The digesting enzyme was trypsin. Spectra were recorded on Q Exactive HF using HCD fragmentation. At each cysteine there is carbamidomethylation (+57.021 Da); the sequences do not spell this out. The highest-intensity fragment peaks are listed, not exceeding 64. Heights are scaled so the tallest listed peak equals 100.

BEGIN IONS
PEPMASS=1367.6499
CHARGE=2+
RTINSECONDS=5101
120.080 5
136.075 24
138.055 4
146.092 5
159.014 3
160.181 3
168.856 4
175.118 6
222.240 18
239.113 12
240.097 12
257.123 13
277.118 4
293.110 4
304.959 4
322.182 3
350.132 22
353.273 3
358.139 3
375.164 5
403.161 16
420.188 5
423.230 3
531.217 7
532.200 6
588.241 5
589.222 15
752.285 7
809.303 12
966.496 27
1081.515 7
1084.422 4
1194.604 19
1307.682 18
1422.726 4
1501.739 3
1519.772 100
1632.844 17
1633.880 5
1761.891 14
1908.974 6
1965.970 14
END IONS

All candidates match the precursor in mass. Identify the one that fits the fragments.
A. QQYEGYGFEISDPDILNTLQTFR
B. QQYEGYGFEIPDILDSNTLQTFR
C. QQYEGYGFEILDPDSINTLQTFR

Answer: B
Compare the matched b and y ions: 10 for A, 15 for B and 11 for C.

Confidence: 99%
Marked peaks:
- 120.080: immonium F
- 136.075: immonium Y
- 175.118: y1
- 239.113: b2-18
- 240.097: b2-17
- 257.123: b2
- 277.118: internal FE
- 293.110: internal YE
- 322.182: y2
- 350.132: internal YEG
- 403.161: b3-17
- 420.188: b3
- 423.230: y3
- 531.217: b4-18
- 532.200: b4-17
- 588.241: b5-18
- 589.222: b5-17
- 752.285: b6-17
- 809.303: b7-17
- 966.496: y8
- 1081.515: y9
- 1084.422: b9-18
- 1194.604: y10
- 1307.682: y11
- 1422.726: y12
- 1501.739: y13-18
- 1519.772: y13
- 1632.844: y14
- 1761.891: y15
- 1908.974: y16
- 1965.970: y17